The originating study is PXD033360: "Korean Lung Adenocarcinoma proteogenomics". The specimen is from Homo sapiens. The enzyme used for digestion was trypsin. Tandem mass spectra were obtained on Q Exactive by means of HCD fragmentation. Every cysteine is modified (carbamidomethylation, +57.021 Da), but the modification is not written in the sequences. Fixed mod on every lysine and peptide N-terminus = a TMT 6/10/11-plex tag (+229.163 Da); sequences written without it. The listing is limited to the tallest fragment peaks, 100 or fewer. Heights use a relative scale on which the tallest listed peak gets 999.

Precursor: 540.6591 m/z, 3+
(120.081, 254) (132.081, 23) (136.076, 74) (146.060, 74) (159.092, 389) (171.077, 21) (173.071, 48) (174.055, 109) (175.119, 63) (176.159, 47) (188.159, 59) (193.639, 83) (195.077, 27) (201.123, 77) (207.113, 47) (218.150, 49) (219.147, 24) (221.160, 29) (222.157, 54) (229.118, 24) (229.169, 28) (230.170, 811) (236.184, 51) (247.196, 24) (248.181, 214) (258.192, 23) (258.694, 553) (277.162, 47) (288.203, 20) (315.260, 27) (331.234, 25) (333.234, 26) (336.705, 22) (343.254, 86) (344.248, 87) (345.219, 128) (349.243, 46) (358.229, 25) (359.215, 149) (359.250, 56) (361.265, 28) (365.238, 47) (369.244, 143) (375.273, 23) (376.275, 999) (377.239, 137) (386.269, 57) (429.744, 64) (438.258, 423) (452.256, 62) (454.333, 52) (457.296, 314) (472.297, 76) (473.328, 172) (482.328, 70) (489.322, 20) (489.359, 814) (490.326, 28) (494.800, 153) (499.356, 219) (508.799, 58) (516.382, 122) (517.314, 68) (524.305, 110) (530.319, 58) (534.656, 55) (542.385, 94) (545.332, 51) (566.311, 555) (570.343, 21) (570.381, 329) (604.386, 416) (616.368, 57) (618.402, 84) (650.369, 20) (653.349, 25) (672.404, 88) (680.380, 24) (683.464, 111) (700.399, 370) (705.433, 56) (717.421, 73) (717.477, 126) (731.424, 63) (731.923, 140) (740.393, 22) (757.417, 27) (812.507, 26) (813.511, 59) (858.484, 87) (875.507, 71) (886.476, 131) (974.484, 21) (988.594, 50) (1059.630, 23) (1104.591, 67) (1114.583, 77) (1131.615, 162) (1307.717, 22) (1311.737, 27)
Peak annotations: 376.275 is y1; 489.359 is y2; 604.386 is y3; 717.477 is y4; 386.269 is b1; 193.639 is b1++; 499.356 is b2; 717.421 is b3; 359.215 is b3++; 452.256 is b4++; 508.799 is b5++; 1131.615 is b6; 566.311 is b6++; 359.250 is y1-NH3; 1104.591 is y6-NH3; 482.328 is b2-NH3; 700.399 is b3-NH3; 886.476 is b4-NH3; 1114.583 is b6-NH3; 534.656 is parent-H2O+++; 201.123 is internal LD-CO; 229.118 is internal LD; 159.092 is Imm-W; 230.170 is cleaved tag
First choice: RLW[Dioxidation]WLDLK
Confidence: 90%
Mods: dioxidation on W3
Molecular formula: C72[13C]8H124N16[15N]2O17
Monoisotopic mass: 1618.9601 Da
Error: -2.8 ppm
Residues the ladder does not order: none